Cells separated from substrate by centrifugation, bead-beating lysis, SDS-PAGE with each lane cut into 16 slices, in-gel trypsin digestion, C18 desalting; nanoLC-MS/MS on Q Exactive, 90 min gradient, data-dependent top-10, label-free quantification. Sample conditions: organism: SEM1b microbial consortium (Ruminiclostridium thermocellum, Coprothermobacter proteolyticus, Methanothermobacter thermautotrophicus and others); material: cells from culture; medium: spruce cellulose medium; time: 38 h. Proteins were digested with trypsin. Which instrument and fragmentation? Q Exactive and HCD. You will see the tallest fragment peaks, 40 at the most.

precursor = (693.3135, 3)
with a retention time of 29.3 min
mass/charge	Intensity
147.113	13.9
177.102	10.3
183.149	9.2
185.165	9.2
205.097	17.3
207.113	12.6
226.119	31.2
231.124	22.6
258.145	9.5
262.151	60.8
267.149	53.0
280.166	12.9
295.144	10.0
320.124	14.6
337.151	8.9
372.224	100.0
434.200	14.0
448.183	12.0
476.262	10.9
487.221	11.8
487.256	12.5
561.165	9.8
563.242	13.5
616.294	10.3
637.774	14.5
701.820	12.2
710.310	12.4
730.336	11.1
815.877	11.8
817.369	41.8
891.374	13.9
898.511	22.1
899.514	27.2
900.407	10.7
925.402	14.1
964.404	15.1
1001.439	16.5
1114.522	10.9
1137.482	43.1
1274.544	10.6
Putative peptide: FGDQFKDYLM(+15.99)SNEDPQK
Estimated probability: 99%
Runners-up: none found
Modified residues: oxidation on M10 | Chemical formula: C91H132N22O32S | Calculated mass: 2076.9099 Da | Explained intensity: 41% | Bond coverage: 11 of 16 | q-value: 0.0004 | Observed mass: 2076.919 Da | Order taken from the database: F1-G2, F5-Y8, P15-Q16
Ion assignments:
- 147.113: y1
- 177.102: a2
- 205.097: b2
- 258.145: y2-NH3
- 320.124: b3
- 372.224: y3
- 448.183: b4
- 487.256: y4
- 616.294: y5
- 730.336: y6
- 815.877: y13++
- 817.369: y7
- 900.407: y8-CH4SO
- 964.404: y8
- 1001.439: b8
- 1114.522: b9